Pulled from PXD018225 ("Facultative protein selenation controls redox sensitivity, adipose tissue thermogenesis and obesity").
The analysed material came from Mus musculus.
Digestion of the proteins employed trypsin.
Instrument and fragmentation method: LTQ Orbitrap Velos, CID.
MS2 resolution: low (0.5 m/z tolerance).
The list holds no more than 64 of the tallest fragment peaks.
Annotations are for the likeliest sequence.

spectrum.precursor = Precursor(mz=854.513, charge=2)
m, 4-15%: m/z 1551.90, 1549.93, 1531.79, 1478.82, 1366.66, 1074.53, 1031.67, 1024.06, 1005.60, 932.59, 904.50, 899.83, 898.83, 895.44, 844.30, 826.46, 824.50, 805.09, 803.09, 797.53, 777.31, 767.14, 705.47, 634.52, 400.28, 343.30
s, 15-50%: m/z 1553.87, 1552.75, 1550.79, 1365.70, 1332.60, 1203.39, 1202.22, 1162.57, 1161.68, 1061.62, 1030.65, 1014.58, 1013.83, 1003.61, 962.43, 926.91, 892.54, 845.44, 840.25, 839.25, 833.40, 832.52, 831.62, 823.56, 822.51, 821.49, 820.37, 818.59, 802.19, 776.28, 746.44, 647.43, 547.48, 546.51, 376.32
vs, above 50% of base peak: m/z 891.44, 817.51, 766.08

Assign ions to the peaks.
376.32	y1
647.43	y4
746.44	y5
817.51	y6
932.59	y7
1003.61	y8
1074.53	y9
1161.68	y10
1365.70	y12
343.30	b1
400.28	b2
705.47	b5
891.44	b7
962.43	b8
1061.62	b9
1162.57	b10
1332.60	b12
845.44	precursor-H2O^2
818.59	y6+i
892.54	b7+i
1366.66	y12+i

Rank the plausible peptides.
[+229.1629]-IGFSAADAVTGLK[+229.1629]
Reliability: 0.99

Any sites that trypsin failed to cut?
It has none.

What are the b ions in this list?
b1, b2, b5, b7, b8, b9, b10 and b12.

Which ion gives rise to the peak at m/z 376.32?
That peak, m/z 376.32, is y1: the last residue (K), charge 1+.